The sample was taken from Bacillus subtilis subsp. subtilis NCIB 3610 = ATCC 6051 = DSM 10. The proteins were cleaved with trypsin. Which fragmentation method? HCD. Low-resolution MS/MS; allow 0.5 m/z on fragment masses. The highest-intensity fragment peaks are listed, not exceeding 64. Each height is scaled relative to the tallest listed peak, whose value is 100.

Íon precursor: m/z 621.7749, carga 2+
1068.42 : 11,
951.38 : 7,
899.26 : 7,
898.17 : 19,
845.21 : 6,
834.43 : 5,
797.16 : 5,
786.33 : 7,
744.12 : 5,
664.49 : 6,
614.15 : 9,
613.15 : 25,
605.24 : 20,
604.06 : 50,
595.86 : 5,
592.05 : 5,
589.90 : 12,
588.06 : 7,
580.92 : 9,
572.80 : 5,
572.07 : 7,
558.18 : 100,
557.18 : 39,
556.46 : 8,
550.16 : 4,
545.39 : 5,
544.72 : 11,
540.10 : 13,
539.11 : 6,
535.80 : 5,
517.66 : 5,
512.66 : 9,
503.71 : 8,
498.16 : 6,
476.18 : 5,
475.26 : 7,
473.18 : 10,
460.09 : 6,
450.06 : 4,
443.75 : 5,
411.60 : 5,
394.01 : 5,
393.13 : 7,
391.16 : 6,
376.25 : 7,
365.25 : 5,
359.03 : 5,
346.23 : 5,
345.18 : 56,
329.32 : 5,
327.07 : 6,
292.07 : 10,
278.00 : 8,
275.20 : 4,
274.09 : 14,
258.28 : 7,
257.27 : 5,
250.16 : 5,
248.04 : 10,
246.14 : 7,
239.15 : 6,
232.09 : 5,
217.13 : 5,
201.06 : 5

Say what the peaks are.
248.04 y2 +TK | 345.18 y3 +P | 460.09 y4 +D | 951.38 y9 | 544.72 y10++ +H | 292.07 b3 +GPH | 393.13 b4 +T | 540.10 b5 +M(ox) | 898.17 b9 | 327.07 y3-H2O | 557.18 y5-H2O | 558.18 y5-NH3 | 274.09 b3-H2O | 1068.42 a11 | 899.26 b9 13C

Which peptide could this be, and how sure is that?
GPHTM(ox)AGDDPTK
Est. probability: 0.99
Alternatives: none

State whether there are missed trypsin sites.
It has none.

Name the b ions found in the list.
b3, b4, b5 and b9.

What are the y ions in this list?
y2, y3, y4, y9 and y10.

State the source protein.
Pyruvate dehydrogenase E1 component subunit alpha (pdhA, P21881), residues 272 to 283.